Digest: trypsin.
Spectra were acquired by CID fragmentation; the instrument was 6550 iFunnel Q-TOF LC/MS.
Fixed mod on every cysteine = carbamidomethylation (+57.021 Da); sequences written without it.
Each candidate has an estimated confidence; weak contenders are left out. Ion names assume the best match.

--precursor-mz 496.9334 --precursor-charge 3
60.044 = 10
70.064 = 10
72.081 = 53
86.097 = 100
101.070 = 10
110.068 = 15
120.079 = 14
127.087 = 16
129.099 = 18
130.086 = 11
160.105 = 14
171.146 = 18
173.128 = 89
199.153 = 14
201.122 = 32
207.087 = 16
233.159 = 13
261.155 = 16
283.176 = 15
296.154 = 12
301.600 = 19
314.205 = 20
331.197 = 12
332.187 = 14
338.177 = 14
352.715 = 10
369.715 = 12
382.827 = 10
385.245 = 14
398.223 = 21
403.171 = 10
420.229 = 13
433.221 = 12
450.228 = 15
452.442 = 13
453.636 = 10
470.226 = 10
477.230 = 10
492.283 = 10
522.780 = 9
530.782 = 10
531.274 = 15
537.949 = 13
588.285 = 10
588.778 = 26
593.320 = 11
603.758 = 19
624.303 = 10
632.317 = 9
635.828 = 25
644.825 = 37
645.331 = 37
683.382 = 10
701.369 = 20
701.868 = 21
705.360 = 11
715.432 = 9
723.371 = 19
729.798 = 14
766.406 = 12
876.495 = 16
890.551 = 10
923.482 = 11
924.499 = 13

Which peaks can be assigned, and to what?
y3 +GGK 261.155; y6 +ESF 624.303; y7 +V 723.371; y9 +SI 923.482; y10²⁺ +H 530.782; y11²⁺ +D 588.285; y12²⁺ +I 644.825; y13²⁺ +L 701.369; b2 +SL 201.122; b3 +I 314.205; b7 766.406; y1-NH3 130.086; y7-H2O 705.360; y12-H2O²⁺ 635.828; a1 60.044; a2 173.128; imm. V 72.081; imm. L/I 86.097; imm. F 120.079; y12²⁺ 13C 645.331; y13²⁺ 13C 701.868

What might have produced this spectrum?
  SLIDHSIVESFGGK	90%

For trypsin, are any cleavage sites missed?
No missed sites.

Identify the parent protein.
Beta-fructofuranosidase, insoluble isoenzyme CWINV1 (L484_005113, W9RTJ5, Morus notabilis), residues 511 to 524.

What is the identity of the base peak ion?
The peak at m/z 86.097 is the ion imm. L/I, which here means the immonium ion of leucine or isoleucine.